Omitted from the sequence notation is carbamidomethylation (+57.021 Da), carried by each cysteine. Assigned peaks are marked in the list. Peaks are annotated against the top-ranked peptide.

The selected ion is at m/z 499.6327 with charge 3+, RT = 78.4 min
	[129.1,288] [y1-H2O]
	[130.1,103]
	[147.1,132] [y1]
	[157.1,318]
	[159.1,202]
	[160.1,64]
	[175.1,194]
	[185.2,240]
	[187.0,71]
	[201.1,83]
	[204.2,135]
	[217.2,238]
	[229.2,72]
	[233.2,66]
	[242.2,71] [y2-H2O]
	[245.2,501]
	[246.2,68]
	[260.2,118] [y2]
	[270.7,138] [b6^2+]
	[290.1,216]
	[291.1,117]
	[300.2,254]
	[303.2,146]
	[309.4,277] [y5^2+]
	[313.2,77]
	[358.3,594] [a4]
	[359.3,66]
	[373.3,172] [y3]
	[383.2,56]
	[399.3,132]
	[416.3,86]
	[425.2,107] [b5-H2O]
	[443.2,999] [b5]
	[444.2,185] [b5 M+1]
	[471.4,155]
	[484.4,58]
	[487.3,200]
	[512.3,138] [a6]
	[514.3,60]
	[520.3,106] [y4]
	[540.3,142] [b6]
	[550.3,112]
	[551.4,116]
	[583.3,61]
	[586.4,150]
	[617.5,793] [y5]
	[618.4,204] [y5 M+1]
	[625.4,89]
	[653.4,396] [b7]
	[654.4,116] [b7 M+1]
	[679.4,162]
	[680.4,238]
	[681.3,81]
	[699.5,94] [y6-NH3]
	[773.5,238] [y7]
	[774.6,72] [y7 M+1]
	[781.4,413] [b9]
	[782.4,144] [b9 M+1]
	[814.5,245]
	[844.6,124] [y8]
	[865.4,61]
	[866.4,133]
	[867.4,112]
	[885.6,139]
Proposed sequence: KGEAGPLAGVPFLLK
Probability correct: 99%
Modified residues: none; Chemical formula: C71H117N17O18; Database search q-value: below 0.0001; Source protein: amidase (MSMEG_3505, A0QY21); Residues: 71-85; Organism: Mycolicibacterium smegmatis; Residues the ladder does not order: K1-G5

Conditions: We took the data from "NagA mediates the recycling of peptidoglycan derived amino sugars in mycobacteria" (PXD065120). Organism of origin: Mycolicibacterium smegmatis. Whole-cell proteomics of Mycobacterium smegmatis wild type and a nagA deletion mutant grown in 7H9 medium to mid-exponential phase. The study asks how loss of the GlcNAc-6-P deacetylase NagA changes cell wall related protein abundance. Digestion of the proteins employed trypsin. Acquisition instrument: Orbitrap Fusion. MS2 resolution: low (0.5 m/z tolerance).